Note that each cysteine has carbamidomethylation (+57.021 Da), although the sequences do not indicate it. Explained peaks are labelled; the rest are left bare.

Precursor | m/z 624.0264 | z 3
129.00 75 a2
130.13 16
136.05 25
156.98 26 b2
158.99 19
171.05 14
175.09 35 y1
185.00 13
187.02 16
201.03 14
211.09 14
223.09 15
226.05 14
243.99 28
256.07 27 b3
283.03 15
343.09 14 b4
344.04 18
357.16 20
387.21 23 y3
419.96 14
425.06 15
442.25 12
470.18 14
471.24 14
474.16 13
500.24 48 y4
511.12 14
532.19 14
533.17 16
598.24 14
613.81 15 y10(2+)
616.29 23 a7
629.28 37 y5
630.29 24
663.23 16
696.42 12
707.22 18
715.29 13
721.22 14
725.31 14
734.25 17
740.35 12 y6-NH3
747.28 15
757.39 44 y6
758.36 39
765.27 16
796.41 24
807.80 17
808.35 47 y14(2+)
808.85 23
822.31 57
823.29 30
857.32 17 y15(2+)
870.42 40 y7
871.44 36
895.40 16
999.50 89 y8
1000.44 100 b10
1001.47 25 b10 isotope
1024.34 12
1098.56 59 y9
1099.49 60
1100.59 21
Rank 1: GVVSSVDKVELQELVIR
P(correct): 0.99
Formula: C82H144N22O27
Monoisotopic mass: 1869.0571 Da
Error: +0.1 ppm
Matched intensity: 46%
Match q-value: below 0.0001
Species: Trichodesmium erythraeum
Precursor neutral mass: 1869.057 Da
Residues whose order the peaks leave open: G1-V2, S5-D7, V15-I16

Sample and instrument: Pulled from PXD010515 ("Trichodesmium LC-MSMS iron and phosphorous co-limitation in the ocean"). The sample was prepared from Trichodesmium erythraeum IMS101. Conditions of this sample: strain: IMS101. The proteins underwent trypsin digestion. Source instrument: Orbitrap Fusion. Fragment masses are of low resolution, good to about 0.5 m/z.